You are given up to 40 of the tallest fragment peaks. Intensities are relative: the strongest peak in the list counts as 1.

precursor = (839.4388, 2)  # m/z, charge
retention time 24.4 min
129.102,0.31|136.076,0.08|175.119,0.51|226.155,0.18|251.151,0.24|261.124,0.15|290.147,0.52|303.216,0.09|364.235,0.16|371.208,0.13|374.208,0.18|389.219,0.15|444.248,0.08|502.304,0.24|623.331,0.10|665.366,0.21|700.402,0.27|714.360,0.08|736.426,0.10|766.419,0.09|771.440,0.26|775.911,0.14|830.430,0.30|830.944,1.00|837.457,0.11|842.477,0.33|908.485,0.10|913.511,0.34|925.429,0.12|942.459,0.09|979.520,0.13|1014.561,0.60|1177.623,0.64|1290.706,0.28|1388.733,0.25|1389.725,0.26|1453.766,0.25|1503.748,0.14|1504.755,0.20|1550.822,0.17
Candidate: LHIMQLPHFRDDR
ID confidence: secure, 99%
Other contenders: n/a
Mods: none
Molecular formula: C74H116N24O19S
Monoisotopic mass: 1676.8569 Da
Intensity explained: 29%
Bond coverage: 6 of 12
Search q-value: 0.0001
Species: Methanococcus maripaludis
Neutral mass: 1676.863 Da
Assignments:
| m/z | ion |
|---|---|
| 175.119 | y1 |
| 251.151 | b2 |
| 290.147 | y2 |
| 364.235 | b3 |
| 623.331 | b5 |
| 714.360 | y11^2 |
| 736.426 | b6 |
| 830.430 | precursor-H2O^2 |
| 925.429 | y7-NH3 |
| 942.459 | y7 |
| 1388.733 | b11 |
| 1503.748 | b12 |
| 1504.755 | b12 M+1 |
Probably mixed in: KPYLYTAAAPSEIVR (2+), giving b2 226.155, b3 389.219, b4 502.304, b5 665.366, y6 700.402, b6 766.419, y7 771.440, b7 837.457, y8 842.477, b8 908.485, y9 913.511, y10 1014.561, y11 1177.623, y12 1290.706, y13 1453.766, y14 1550.822

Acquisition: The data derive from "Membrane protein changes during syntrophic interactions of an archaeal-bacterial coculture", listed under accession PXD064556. Species in the dataset: Nitratidesulfovibrio vulgaris str. Hildenborough and Methanococcus maripaludis S2. Sample details: treatment: monoculture; material: whole cells; medium: CCMA medium, anaerobic, 37 °C; time: stationary phase. Digestion protease: trypsin. The measurements used Orbitrap Exploris 480 as the mass spectrometer and HCD for fragmentation.